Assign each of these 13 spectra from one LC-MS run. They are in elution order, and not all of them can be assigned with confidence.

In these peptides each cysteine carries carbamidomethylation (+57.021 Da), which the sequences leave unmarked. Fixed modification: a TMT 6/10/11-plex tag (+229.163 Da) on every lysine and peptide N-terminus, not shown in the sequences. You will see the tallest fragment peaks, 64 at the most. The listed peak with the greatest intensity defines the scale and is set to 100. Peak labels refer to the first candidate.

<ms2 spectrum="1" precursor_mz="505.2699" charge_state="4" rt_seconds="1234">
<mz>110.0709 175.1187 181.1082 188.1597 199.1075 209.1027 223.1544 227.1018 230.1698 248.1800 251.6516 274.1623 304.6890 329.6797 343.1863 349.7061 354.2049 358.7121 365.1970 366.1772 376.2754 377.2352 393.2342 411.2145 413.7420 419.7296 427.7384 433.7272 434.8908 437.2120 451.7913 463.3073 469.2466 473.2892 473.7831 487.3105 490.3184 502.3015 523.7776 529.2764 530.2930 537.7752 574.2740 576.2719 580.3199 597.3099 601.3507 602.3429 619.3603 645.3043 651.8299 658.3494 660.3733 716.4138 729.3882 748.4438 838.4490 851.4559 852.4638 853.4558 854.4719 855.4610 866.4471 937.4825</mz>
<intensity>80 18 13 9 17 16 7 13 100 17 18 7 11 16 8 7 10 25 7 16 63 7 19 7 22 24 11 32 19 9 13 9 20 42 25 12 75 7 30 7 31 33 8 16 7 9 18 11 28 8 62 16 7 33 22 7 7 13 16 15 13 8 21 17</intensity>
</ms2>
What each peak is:
376.2754	y(1) +K
490.3184	y(2) +N
619.3603	y(3) +E
716.4138	y(4) +P
358.7121	y(4)++
393.2342	b(1) +Y
530.2930	b(2) +H
658.3494	b(3) +Q
329.6797	b(3)++
729.3882	b(4) +A
365.1970	b(4)++
866.4471	b(5) +H
433.7272	b(5)++
937.4825	b(6) +A
469.2466	b(6)++
537.7752	b(7)++ +H
651.8299	b(9)++ +LD
434.8908	b(9)+++
473.2892	y(2)-NH3
601.3507	y(3)-H2O
349.7061	y(4)-H2O++
502.3015	a(2)
838.4490	a(5)
181.1082	int(AH-CO)
199.1075	int(PE-CO)
209.1027	int(AH)
227.1018	int(PE)
366.1772	int(HLD)
437.2120	int(AHLD)
110.0709	immonium H
230.1698	tag ion
Best candidate: YHQAHAHLDPENK (prob. 99%)
Precursor error: -1.5 ppm

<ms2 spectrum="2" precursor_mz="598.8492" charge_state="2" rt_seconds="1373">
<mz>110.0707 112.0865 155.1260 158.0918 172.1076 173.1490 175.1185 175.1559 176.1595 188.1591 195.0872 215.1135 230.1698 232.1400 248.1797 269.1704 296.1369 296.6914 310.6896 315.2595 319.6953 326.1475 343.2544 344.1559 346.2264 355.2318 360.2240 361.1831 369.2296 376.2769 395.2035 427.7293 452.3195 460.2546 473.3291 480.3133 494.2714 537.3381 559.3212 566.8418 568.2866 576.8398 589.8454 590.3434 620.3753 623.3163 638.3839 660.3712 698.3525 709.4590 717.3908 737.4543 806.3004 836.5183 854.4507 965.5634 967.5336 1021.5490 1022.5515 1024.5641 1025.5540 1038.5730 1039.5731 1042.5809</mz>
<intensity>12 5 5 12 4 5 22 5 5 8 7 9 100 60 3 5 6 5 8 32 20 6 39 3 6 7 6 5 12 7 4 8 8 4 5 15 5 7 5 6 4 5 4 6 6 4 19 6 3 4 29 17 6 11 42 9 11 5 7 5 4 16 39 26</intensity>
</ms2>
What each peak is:
175.1185	y(1) +R
232.1400	y(2) +G
361.1831	y(3) +E
460.2546	y(4) +V
559.3212	y(5) +V
660.3712	y(6) +T
717.3908	y(7) +G
854.4507	y(8) +H
427.7293	y(8)++
343.2544	b(1) +L
480.3133	b(2) +H
537.3381	b(3) +G
638.3839	b(4) +T
319.6953	b(4)++
737.4543	b(5) +V
369.2296	b(5)++
836.5183	b(6) +V
965.5634	b(7) +E
158.0918	y(1)-NH3
215.1135	y(2)-NH3
344.1559	y(3)-NH3
620.3753	b(4)-H2O
310.6896	b(4)-H2O++
360.2240	b(5)-H2O++
315.2595	a(1)
452.3195	a(2)
709.4590	a(5)
589.8454	parent-H2O++
590.3434	parent-NH3++
195.0872	int(HG)
296.1369	int(HGT)
395.2035	int(HGTV)
110.0707	immonium H
112.0865	immonium R-NH3
230.1698	tag ion
Best candidate: LHGTVVEGR (prob. 99%)
Precursor error: -3.1 ppm

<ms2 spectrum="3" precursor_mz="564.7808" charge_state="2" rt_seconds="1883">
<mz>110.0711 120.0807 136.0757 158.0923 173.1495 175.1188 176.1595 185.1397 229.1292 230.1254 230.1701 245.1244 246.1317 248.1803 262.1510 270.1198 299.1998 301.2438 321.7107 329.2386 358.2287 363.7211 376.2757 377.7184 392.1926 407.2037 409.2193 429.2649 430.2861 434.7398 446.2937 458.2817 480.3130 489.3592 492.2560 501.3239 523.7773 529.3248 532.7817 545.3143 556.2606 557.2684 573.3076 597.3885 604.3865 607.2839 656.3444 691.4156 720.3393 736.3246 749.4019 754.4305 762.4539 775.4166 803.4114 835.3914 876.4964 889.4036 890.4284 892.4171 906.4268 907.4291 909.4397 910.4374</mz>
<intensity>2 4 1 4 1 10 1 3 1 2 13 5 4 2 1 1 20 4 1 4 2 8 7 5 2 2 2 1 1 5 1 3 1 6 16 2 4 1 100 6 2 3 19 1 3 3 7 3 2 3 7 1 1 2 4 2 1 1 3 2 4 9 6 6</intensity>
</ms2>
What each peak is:
175.1188	y(1) +R
262.1510	y(2) +S
556.2606	y(4) +MY
458.2817	b(2) +DL
573.3076	b(3) +D
158.0923	y(1)-NH3
245.1244	y(2)-NH3
407.2037	y(3)-H2O
270.1198	y(4)-NH3++
430.2861	a(2)
545.3143	a(3)
136.0757	immonium Y
230.1701	tag ion
Best candidate: DLDMYSR (prob. 80%)

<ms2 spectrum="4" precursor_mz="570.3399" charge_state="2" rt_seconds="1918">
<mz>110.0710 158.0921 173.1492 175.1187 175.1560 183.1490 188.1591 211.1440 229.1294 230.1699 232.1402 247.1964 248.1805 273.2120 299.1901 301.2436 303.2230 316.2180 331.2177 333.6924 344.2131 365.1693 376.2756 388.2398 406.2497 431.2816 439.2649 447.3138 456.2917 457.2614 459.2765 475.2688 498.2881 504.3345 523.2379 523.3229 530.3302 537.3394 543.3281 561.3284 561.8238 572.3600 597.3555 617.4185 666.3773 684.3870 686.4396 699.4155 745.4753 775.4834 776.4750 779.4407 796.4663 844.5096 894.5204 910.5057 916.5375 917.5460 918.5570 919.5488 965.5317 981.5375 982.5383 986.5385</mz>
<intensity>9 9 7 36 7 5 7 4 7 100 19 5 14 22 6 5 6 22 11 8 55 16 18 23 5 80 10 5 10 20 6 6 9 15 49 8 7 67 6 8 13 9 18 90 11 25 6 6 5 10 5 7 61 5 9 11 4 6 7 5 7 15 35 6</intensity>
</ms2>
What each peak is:
175.1187	y(1) +R
456.2917	y(4) +PLA
543.3281	y(5) +S
699.4155	y(7) +GV
796.4663	y(8) +P
344.2131	b(1) +N
498.2881	b(3) +PG
597.3555	b(4) +V
684.3870	b(5) +S
894.5204	b(7) +PL
158.0921	y(1)-NH3
229.1294	y(2)-NH3
439.2649	y(4)-NH3
779.4407	y(8)-NH3
666.3773	b(5)-H2O
316.2180	a(1)
561.8238	parent-NH3++
230.1699	tag ion
Best candidate: NPGVSPLAR (prob. 99%)
Precursor error: -0.8 ppm

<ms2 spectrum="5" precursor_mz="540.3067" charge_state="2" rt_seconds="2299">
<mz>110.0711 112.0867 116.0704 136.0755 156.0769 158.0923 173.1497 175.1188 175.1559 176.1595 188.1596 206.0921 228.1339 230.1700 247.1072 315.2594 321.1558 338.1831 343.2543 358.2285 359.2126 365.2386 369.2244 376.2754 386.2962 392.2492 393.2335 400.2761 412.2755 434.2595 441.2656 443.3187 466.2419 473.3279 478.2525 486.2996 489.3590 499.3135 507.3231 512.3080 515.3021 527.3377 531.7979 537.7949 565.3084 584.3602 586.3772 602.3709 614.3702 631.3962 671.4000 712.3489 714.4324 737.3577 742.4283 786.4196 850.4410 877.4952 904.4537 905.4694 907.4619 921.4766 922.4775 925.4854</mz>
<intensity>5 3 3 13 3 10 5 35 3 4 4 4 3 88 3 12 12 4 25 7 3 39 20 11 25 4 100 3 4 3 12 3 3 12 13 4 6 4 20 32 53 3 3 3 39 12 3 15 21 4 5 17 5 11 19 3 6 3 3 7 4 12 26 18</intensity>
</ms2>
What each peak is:
175.1188	y(1) +R
338.1831	y(2) +Y
466.2419	y(3) +Q
565.3084	y(4) +V
737.3577	y(6) +GD
343.2543	b(1) +L
400.2761	b(2) +G
515.3021	b(3) +D
614.3702	b(4) +V
742.4283	b(5) +Q
158.0923	y(1)-NH3
321.1558	y(2)-NH3
315.2594	a(1)
586.3772	a(4)
714.4324	a(5)
531.7979	parent-NH3++
112.0867	immonium R-NH3
136.0755	immonium Y
230.1700	tag ion
Best candidate: LGDVQYR (prob. 99%)
Precursor error: +1.3 ppm

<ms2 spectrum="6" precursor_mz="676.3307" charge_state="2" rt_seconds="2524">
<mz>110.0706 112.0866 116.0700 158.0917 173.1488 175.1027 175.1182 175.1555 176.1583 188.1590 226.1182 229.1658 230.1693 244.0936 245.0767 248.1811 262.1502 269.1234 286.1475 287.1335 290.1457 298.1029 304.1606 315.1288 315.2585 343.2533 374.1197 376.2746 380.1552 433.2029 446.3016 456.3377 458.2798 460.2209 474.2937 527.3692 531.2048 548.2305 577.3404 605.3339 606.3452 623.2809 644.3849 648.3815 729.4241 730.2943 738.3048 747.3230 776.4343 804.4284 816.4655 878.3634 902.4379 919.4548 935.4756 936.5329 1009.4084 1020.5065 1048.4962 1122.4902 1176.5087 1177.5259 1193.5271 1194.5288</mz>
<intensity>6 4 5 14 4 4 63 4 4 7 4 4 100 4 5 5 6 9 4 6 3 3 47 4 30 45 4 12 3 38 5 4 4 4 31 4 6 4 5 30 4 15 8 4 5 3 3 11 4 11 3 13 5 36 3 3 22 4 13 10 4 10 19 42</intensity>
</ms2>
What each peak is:
175.1182	y(1) +R
304.1606	y(2) +E
433.2029	y(3) +E
548.2305	y(4) +D
747.3230	y(6) +AQ
878.3634	y(7) +M
1009.4084	y(8) +M
343.2533	b(1) +L
474.2937	b(2) +M
605.3339	b(3) +M
804.4284	b(5) +AQ
919.4548	b(6) +D
1048.4962	b(7) +E
158.0917	y(1)-NH3
286.1475	y(2)-H2O
287.1335	y(2)-NH3
531.2048	y(4)-NH3
730.2943	y(6)-NH3
315.2585	a(1)
446.3016	a(2)
577.3404	a(3)
776.4343	a(5)
1020.5065	a(7)
244.0936	int(QD)
245.0767	int(DE)
315.1288	int(AQD)
374.1197	int(DEE)
112.0866	immonium R-NH3
230.1693	tag ion
Best candidate: LMMAQDEER (prob. 99%)
Precursor error: -0.5 ppm | Source protein: Exportin-T (Xpot, Q9CRT8)

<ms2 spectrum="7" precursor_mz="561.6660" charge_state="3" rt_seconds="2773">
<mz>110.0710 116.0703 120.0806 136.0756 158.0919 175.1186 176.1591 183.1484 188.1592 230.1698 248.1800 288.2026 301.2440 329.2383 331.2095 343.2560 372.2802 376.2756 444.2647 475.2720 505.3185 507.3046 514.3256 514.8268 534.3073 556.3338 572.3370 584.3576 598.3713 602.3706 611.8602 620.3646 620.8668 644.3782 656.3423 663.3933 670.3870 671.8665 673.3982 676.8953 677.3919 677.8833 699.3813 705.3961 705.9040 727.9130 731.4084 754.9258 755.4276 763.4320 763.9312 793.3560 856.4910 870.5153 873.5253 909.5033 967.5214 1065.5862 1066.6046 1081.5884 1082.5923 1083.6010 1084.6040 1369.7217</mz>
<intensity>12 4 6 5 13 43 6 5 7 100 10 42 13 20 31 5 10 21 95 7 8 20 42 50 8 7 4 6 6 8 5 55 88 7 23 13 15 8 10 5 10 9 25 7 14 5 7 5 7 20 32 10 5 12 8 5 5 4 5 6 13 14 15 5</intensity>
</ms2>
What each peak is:
175.1186	y(1) +R
331.2095	y(3) +GV
670.3870	y(6) +PLE
514.3256	y(7)++ +K
620.3646	y(9)++ +PD
677.8833	y(10)++ +D
329.2383	b(1) +V
444.2647	b(2) +D
656.3423	b(4) +PD
507.3046	b(5)++ +K
676.8953	b(8)++ +PLE
158.0919	y(1)-NH3
505.3185	y(7)-H2O++
301.2440	a(1)
230.1698	tag ion
514.8268	y(7)++ iso1
Best candidate: VDPDKPLEGVR (prob. 99%)
Precursor error: -0.4 ppm

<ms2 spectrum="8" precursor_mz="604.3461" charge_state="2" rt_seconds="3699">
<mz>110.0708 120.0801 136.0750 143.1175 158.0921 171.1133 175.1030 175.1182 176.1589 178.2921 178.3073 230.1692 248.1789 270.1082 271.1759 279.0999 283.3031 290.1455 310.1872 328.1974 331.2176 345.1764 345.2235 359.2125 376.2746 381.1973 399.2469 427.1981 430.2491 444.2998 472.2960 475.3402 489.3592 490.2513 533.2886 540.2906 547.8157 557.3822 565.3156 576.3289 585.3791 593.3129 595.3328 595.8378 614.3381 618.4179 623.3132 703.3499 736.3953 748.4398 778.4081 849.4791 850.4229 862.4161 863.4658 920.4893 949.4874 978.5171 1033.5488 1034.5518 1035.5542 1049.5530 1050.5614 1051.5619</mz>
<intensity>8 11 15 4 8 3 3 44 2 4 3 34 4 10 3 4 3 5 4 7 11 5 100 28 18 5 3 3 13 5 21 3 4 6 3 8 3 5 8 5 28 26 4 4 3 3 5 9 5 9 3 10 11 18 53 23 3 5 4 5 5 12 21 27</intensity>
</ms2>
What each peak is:
175.1182	y(1) +R
345.2235	y(3) +GL
623.3132	y(5) +YD
736.3953	y(6) +L
849.4791	y(7) +L
359.2125	b(1) +E
472.2960	b(2) +L
585.3791	b(3) +L
748.4398	b(4) +Y
863.4658	b(5) +D
920.4893	b(6) +G
158.0921	y(1)-NH3
271.1759	y(2)-NH3
328.1974	y(3)-NH3
331.2176	a(1)
444.2998	a(2)
557.3822	a(3)
595.8378	parent-NH3++
143.1175	int(GL-CO)
171.1133	int(GL)
136.0750	immonium Y
230.1692	tag ion
Best candidate: ELLYDGLR (prob. 99%)
Precursor error: -2.9 ppm | Source protein: Protein sidekick-2 (Sdk2, Q6V4S5)

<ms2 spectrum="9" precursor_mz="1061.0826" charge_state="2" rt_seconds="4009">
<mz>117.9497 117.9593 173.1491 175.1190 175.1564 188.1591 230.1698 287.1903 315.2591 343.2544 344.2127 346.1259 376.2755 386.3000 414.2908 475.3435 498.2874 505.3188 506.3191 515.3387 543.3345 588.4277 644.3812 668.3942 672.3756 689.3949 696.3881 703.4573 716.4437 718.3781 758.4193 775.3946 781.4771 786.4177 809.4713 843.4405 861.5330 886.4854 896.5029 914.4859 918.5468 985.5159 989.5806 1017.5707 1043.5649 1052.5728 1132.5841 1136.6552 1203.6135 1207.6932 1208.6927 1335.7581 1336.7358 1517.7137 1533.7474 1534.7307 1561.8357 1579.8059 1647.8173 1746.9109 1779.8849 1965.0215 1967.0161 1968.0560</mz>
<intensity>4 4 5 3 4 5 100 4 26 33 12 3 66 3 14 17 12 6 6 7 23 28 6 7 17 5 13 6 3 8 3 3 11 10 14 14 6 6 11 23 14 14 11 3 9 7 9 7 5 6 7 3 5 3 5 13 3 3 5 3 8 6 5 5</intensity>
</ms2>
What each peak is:
376.2755	y(1) +K
475.3435	y(2) +V
588.4277	y(3) +L
703.4573	y(4) +D
861.5330	y(6) +GT
918.5468	y(7) +G
989.5806	y(8) +A
1136.6552	y(9) +F
1207.6932	y(10) +A
1335.7581	y(12) +GA
343.2544	b(1) +I
414.2908	b(2) +A
543.3345	b(3) +E
672.3756	b(4) +E
786.4177	b(5) +N
843.4405	b(6) +G
914.4859	b(7) +A
985.5159	b(8) +A
1132.5841	b(9) +F
1203.6135	b(10) +A
1533.7474	b(14)
315.2591	a(1)
386.3000	a(2)
515.3387	a(3)
644.3812	a(4)
886.4854	a(7)
1052.5728	parent-NH3++
230.1698	tag ion
1208.6927	y(10) iso1
Best candidate: IAEENGAAFAGGTDLVK (prob. 99%)
Precursor error: -0.6 ppm | Source protein: Large ribosomal subunit protein uL1m (Mrpl1, Q99N96)

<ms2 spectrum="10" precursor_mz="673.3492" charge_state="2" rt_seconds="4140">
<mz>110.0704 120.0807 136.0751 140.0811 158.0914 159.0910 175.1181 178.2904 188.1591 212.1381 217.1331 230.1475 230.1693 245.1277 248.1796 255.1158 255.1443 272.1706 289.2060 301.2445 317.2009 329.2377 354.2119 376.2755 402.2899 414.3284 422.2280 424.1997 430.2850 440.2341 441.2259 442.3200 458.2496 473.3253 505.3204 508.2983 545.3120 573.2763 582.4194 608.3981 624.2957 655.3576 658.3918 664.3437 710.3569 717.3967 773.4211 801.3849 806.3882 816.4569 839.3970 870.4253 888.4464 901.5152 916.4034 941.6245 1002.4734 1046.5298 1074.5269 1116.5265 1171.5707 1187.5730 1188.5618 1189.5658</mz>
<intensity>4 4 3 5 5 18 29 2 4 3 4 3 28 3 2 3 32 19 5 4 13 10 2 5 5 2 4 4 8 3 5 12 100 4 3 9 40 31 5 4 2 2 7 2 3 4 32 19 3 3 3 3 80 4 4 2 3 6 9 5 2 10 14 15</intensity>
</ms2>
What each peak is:
175.1181	y(1) +R
272.1706	y(2) +P
458.2496	y(3) +W
573.2763	y(4) +D
801.3849	y(6) +LD
916.4034	y(7) +D
317.2009	b(1) +S
430.2850	b(2) +L
545.3120	b(3) +D
658.3918	b(4) +L
773.4211	b(5) +D
888.4464	b(6) +D
1074.5269	b(7) +W
1171.5707	b(8) +P
158.0914	y(1)-NH3
255.1443	y(2)-NH3
441.2259	y(3)-NH3
289.2060	a(1)
402.2899	a(2)
1046.5298	a(7)
664.3437	parent-H2O++
159.0910	immonium W
230.1693	tag ion
Best candidate: SLDLDDWPR (prob. 99%)
Precursor error: -2.8 ppm

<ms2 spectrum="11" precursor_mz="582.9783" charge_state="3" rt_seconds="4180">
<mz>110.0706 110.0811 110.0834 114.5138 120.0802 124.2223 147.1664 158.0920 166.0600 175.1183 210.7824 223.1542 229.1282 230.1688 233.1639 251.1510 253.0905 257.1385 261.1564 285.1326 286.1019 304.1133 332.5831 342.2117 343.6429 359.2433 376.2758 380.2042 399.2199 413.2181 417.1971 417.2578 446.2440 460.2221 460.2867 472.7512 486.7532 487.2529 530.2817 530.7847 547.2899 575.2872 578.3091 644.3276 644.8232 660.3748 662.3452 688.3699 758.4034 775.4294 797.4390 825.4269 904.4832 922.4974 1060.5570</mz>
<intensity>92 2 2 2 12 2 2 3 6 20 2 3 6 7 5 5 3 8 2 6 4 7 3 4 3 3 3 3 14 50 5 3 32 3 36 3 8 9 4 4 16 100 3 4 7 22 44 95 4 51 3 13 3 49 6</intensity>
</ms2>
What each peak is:
175.1183	y(1) +R
359.2433	y(3) +LA
460.2867	y(4) +T
662.3452	y(6) +SD
775.4294	y(7) +L
922.4974	y(8) +F
530.2817	y(9)++ +H
446.2440	b(2) +TD
575.2872	b(3) +E
688.3699	b(4) +I
825.4269	b(5) +H
413.2181	b(5)++
486.7532	b(6)++ +F
644.3276	b(9)++ +LSD
158.0920	y(1)-NH3
229.1282	y(2)-NH3
342.2117	y(3)-NH3
758.4034	y(7)-NH3
904.4832	y(8)-H2O
578.3091	y(10)-NH3++
547.2899	a(3)
660.3748	a(4)
797.4390	a(5)
223.1542	int(IH-CO)
251.1510	int(IH)
257.1385	int(HF-CO)
285.1326	int(HF)
286.1019	int(SDT-H2O)
304.1133	int(SDT)
417.1971	int(LSDT)
110.0706	immonium H
120.0802	immonium F
230.1688	tag ion
487.2529	b(6)++ iso1
530.7847	y(9)++ iso1
Best candidate: TDEIHFLSDTLAR (prob. 99%)
Precursor error: -1.2 ppm | Source protein: A-kinase anchor protein 9 (Akap9, Q70FJ1)

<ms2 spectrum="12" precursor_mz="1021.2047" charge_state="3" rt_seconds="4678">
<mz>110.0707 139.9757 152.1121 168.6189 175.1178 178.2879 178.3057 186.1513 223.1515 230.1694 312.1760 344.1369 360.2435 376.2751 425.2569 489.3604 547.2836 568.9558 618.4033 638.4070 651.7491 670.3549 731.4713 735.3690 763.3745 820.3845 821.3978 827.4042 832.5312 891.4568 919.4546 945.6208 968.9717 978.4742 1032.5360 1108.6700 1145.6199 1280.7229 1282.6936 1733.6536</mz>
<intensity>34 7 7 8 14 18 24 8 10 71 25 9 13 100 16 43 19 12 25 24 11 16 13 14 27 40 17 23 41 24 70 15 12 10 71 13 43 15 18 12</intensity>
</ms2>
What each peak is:
376.2751	y(1) +K
489.3604	y(2) +L
618.4033	y(3) +E
832.5312	y(5) +TL
945.6208	y(6) +I
1108.6700	y(7) +Y
1280.7229	y(9) +GD
547.2836	b(3) +TSE
763.3745	b(5) +SE
820.3845	b(6) +G
919.4546	b(7) +V
1032.5360	b(8) +I
1145.6199	b(9) +L
1282.6936	b(10) +H
670.3549	b(11)++ +G
827.4042	b(14)++ +EGQ
891.4568	b(15)++ +Q
968.9717	b(17)-NH3++
735.3690	a(5)
110.0707	immonium H
230.1694	tag ion
Best candidate: TSESEGVILHGEGQQGDYITLELK (prob. 50%) / TSESEGVLLHGEGQQGDYITLELK (prob. 50%)

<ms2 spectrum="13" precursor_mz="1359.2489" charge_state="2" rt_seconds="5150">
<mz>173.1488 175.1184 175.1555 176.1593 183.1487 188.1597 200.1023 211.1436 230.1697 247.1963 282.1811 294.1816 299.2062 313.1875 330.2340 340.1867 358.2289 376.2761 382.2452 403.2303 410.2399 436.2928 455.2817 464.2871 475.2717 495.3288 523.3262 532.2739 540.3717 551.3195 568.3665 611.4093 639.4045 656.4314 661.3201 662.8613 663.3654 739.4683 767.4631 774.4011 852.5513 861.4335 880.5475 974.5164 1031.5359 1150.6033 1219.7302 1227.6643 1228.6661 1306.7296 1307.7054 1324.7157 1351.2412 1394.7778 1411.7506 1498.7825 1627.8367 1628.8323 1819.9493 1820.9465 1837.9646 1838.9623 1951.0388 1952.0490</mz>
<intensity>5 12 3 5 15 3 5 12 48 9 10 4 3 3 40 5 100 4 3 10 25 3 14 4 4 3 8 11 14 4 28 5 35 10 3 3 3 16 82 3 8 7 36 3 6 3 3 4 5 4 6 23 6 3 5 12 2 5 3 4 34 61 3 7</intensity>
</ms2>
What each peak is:
175.1184	y(1) +R
403.2303	y(3) +VE
532.2739	y(4) +E
661.3201	y(5) +E
774.4011	y(6) +I
861.4335	y(7) +S
974.5164	y(8) +L
1031.5359	y(9) +G
1227.6643	y(11) +PV
1324.7157	y(12) +P
662.8613	y(12)++
1411.7506	y(13) +S
1498.7825	y(14) +S
1627.8367	y(15) +E
1837.9646	y(17) +PL
1951.0388	y(18) +I
358.2289	b(1) +Q
455.2817	b(2) +P
568.3665	b(3) +I
639.4045	b(4) +A
767.4631	b(5) +Q
880.5475	b(6) +I
1219.7302	b(9) +PLE
1819.9493	y(17)-H2O
1820.9465	y(17)-NH3
330.2340	a(1)
540.3717	a(3)
611.4093	a(4)
739.4683	a(5)
852.5513	a(6)
183.1487	int(PI-CO)
200.1023	int(AQ)
211.1436	int(PI)
282.1811	int(PIA)
294.1816	int(PPV)
313.1875	int(IAQ)
340.1867	int(PLE)
410.2399	int(PIAQ)
464.2871	int(PPVGL)
523.3262	int(PIAQI)
551.3195	int(PPVGLS)
230.1697	tag ion
663.3654	y(12)++ iso1
1228.6661	y(11) iso1
1628.8323	y(15) iso1
1838.9623	y(17) iso1
Best candidate: QPIAQIPLESSPPVGLSIEEVER (prob. 99%)
Precursor error: -0.6 ppm | Source protein: Protocadherin Fat 4 (Fat4, Q2PZL6)

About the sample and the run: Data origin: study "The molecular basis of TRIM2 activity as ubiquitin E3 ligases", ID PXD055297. The study's record names Homo sapiens and Mus musculus. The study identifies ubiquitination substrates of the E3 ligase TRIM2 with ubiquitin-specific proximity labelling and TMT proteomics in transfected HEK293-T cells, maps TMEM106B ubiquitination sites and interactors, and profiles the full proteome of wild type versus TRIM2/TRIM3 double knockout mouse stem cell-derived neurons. Recorded for this sample: method: TMT isobaric labelling, high pH reversed-phase fractionation, nanoLC-MS/MS DDA; fraction: fraction 10. enzyme=trypsin. Ions fragmented via HCD.